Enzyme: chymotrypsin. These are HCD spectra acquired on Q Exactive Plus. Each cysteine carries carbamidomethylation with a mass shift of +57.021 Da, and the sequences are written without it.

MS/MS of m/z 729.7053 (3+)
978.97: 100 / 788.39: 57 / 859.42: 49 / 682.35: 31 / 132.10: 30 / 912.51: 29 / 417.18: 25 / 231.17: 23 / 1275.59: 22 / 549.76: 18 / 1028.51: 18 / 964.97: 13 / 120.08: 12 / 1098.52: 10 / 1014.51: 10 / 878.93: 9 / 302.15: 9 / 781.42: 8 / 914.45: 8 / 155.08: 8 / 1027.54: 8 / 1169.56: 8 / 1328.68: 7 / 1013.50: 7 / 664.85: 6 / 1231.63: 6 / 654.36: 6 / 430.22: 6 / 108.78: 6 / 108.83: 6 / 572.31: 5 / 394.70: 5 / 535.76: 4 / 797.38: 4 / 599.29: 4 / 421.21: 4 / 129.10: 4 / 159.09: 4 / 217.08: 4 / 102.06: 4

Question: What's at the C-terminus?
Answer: Leucine or isoleucine (L/I)

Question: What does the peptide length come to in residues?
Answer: Peptide length = 21 residues.

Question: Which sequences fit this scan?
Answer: GSRGTITDAPGFDPLRDAEVL
P(correct): 99%
Competing matches: none

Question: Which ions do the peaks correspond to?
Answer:
m/z 978.97: b19^2
m/z 788.39: b8
m/z 859.42: b9
m/z 682.35: PLRDAE internal
m/z 132.10: y1
m/z 912.51: y8
m/z 417.18: PGFD internal
m/z 231.17: y2
m/z 1275.59: b13
m/z 1028.51: b20^2
m/z 120.08: F immonium
m/z 878.93: b17^2
m/z 302.15: PGF internal
m/z 914.45: b18^2
m/z 155.08: PG internal
m/z 1027.54: y9
m/z 1328.68: y12
m/z 1013.50: b11
m/z 664.85: y12^2
m/z 1231.63: y11
m/z 430.22: b9^2
m/z 572.31: b6
m/z 394.70: b8^2
m/z 421.21: b9-H2O^2
m/z 217.08: TD internal
m/z 102.06: E immonium